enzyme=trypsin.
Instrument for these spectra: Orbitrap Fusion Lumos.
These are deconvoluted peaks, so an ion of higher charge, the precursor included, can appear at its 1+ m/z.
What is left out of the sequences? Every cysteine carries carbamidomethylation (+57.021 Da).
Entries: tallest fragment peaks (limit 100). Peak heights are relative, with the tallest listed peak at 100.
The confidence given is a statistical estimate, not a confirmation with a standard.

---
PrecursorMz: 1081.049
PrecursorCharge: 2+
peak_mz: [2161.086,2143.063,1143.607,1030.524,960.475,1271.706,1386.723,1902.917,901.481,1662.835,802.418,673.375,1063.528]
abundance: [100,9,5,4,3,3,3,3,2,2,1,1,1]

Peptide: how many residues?
Residue count: 17.

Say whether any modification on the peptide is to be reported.
The answer is no.

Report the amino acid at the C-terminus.
Arginine (R).

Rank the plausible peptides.
LQQEFEDKLEVEQQNKR - confident, 99%

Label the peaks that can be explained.
y5 (673.375), y6 (802.418), y7 (901.481), y15 2+ (960.475), y8 (1030.524), y9 (1143.607), y10 (1271.706), y11 (1386.723), y13 (1662.835), y15-NH3 (1902.917), precursor (2161.086)